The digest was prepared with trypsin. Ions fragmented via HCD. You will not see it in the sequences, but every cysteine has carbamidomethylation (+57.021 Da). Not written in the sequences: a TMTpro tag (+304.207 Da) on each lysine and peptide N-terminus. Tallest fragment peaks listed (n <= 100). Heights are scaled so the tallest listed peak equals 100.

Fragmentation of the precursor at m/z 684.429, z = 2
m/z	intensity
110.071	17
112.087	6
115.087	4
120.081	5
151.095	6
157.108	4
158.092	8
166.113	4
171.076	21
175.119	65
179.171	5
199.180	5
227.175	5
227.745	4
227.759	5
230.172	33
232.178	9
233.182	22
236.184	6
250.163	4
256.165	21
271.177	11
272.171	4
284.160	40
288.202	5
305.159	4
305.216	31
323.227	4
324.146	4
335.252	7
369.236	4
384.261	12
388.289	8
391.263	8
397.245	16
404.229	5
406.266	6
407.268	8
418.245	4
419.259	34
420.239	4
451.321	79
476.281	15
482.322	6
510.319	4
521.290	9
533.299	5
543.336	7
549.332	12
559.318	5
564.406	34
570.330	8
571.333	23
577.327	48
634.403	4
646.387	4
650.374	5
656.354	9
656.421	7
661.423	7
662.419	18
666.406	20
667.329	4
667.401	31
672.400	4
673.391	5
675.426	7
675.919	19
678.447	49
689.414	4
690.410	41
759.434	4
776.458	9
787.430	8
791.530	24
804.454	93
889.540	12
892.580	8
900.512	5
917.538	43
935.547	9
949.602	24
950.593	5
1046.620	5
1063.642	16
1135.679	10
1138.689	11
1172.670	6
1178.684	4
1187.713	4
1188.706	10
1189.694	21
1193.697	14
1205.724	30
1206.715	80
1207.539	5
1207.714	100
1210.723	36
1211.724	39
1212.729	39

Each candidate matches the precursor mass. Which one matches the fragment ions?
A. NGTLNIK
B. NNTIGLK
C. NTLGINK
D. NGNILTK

A (NGTLNIK).

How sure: very high
Peak annotations: 804.45: b5, 451.32: y1, 678.45: y3, 577.33: b3, 917.54: b6, 690.41: b4, 419.26: b1, 564.41: y2, 305.22: cleaved tag, 949.60: y6, 791.53: y4, 675.92: precursor-NH3++, 662.42: a4, 476.28: b2, 889.54: a6, 549.33: a3, 776.46: a5, 391.26: a1, 787.43: b5-NH3, 892.58: y5, 675.43: precursor-H2O++, 661.42: y3-NH3, 900.51: b6-NH3, 673.39: b4-NH3, 559.32: b3-H2O, 672.40: b4-H2O